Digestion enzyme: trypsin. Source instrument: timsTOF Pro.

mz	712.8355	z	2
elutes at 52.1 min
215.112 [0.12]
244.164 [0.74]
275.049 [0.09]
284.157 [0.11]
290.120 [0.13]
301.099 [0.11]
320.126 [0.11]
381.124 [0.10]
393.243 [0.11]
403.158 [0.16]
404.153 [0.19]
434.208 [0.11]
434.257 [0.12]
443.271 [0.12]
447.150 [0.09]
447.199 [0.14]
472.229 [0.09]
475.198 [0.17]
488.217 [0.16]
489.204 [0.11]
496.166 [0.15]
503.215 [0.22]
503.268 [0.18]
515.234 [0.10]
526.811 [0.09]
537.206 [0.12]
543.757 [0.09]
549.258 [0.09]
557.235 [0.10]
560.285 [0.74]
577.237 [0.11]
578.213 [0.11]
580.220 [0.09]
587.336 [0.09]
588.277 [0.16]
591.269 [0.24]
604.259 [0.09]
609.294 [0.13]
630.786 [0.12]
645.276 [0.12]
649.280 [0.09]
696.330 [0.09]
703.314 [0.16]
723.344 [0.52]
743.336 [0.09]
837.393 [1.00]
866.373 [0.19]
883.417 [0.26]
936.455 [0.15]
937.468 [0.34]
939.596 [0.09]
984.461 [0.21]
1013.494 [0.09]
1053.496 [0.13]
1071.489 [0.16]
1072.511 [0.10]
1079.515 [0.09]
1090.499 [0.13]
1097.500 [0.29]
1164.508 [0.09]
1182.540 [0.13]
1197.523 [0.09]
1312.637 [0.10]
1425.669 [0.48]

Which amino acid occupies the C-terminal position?
Lysine (K).

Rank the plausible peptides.
1) LGGTC[Carbamidomethyl]VNYGC[Carbamidomethyl]VPK (0.99)

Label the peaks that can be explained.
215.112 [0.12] [unknown]
244.164 [0.74] [y(2)]
275.049 [0.09] [unknown]
284.157 [0.11] [unknown]
290.120 [0.13] [unknown]
301.099 [0.11] [unknown]
320.126 [0.11] [unknown]
381.124 [0.10] [unknown]
393.243 [0.11] [unknown]
403.158 [0.16] [unknown]
404.153 [0.19] [unknown]
434.208 [0.11] [unknown]
434.257 [0.12] [unknown]
443.271 [0.12] [unknown]
447.150 [0.09] [unknown]
447.199 [0.14] [unknown]
472.229 [0.09] [unknown]
475.198 [0.17] [int TC[Carbamidomethyl]VN]
488.217 [0.16] [unknown]
489.204 [0.11] [b(5)]
496.166 [0.15] [unknown]
503.215 [0.22] [unknown]
503.268 [0.18] [y(4)]
515.234 [0.10] [unknown]
526.811 [0.09] [unknown]
537.206 [0.12] [int C[Carbamidomethyl]VNY]
543.757 [0.09] [unknown]
549.258 [0.09] [unknown]
557.235 [0.10] [unknown]
560.285 [0.74] [y(5)]
577.237 [0.11] [unknown]
578.213 [0.11] [unknown]
580.220 [0.09] [unknown]
587.336 [0.09] [unknown]
588.277 [0.16] [b(6)]
591.269 [0.24] [unknown]
604.259 [0.09] [unknown]
609.294 [0.13] [unknown]
630.786 [0.12] [unknown]
645.276 [0.12] [unknown]
649.280 [0.09] [unknown]
696.330 [0.09] [unknown]
703.314 [0.16] [unknown]
723.344 [0.52] [y(6)]
743.336 [0.09] [unknown]
837.393 [1.00] [y(7)]
866.373 [0.19] [unknown]
883.417 [0.26] [unknown]
936.455 [0.15] [y(8)]
937.468 [0.34] [unknown]
939.596 [0.09] [unknown]
984.461 [0.21] [unknown]
1013.494 [0.09] [unknown]
1053.496 [0.13] [unknown]
1071.489 [0.16] [unknown]
1072.511 [0.10] [unknown]
1079.515 [0.09] [unknown]
1090.499 [0.13] [unknown]
1097.500 [0.29] [unknown]
1164.508 [0.09] [unknown]
1182.540 [0.13] [unknown]
1197.523 [0.09] [y(10)]
1312.637 [0.10] [unknown]
1425.669 [0.48] [unknown]

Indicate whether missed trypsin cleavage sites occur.
None present.